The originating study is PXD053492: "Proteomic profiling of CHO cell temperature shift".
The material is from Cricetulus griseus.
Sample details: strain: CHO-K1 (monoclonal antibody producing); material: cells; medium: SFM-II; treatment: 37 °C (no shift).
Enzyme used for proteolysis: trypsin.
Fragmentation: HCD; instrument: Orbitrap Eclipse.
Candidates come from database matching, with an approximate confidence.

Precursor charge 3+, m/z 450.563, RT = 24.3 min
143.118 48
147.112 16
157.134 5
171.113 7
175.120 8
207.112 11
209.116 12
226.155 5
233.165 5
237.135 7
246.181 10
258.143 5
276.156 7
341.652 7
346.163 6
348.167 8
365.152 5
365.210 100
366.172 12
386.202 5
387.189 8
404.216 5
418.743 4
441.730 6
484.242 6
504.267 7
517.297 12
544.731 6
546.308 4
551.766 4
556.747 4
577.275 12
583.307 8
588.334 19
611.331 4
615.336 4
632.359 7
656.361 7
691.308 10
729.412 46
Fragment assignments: 147.11 y1 +K, 276.16 y2 +E, 404.22 y3 +Q, 517.30 y4 +I, 588.33 y5 +A, 237.14 b2 +HV, 366.17 b3 +E, 577.28 b5 +PN, 691.31 b6 +N, 346.16 b6 2+, 258.14 y2-H2O, 386.20 y3-H2O, 387.19 y3-NH3, 484.24 y9-NH3 2+, 348.17 b3-H2O
Call: HVEPNNAAIQEK, firm, 99%
Formula: C57H92N18O20; Calculated monoisotopic mass: 1348.6735 Da; Intensity explained: 29%; Bond coverage: 9 of 11; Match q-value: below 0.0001; Residues the ladder does not order: H1-V2, P4-N5